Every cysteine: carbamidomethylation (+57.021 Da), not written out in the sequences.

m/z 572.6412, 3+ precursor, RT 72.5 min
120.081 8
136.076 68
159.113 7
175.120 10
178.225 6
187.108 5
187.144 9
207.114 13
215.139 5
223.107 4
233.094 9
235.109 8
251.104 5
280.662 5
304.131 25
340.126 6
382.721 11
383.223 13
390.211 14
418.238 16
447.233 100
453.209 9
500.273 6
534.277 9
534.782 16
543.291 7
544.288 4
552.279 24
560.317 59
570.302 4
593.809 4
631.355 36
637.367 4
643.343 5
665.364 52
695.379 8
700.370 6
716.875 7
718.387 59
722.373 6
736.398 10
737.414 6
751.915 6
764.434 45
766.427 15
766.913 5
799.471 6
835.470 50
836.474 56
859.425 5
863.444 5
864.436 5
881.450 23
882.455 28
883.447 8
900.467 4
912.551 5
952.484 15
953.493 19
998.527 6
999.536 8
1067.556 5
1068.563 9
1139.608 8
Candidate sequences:
1) SHDIVLVAYSALGSQR (very strong)
Chemical formula: C75H122N22O24
Calculated monoisotopic mass: 1714.9002 Da
Precursor mass error: +0.9 ppm
Intensity explained: 66%
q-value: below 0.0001
Observed mass: 1714.902 Da
Residues the ladder does not order: S1-D3, S14-Q15
Ion assignments:
175.120 → y1 +R
390.211 → y3 +SQ
447.233 → y4 +G
560.317 → y5 +L
280.662 → y5++
631.355 → y6 +A
718.387 → y7 +S
881.450 → y8 +Y
952.484 → y9 +A
340.126 → b3 +SHD
453.209 → b4 +I
552.279 → b5 +V
665.364 → b6 +L
764.434 → b7 +V
382.721 → b7++
835.470 → b8 +A
418.238 → b8++
998.527 → b9 +Y
543.291 → b10++ +S
700.370 → y7-H2O
863.444 → y8-H2O
737.414 → y14-H2O++
1067.556 → b10-H2O
637.367 → a6
207.114 → AY-CO internal
223.107 → YS-CO internal
233.094 → YS-H2O internal
235.109 → AY internal
251.104 → YS internal
136.076 → Imm-Y

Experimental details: The proteins were cleaved with trypsin. The spectra come from Orbitrap Fusion Lumos, and fragmentation was by HCD.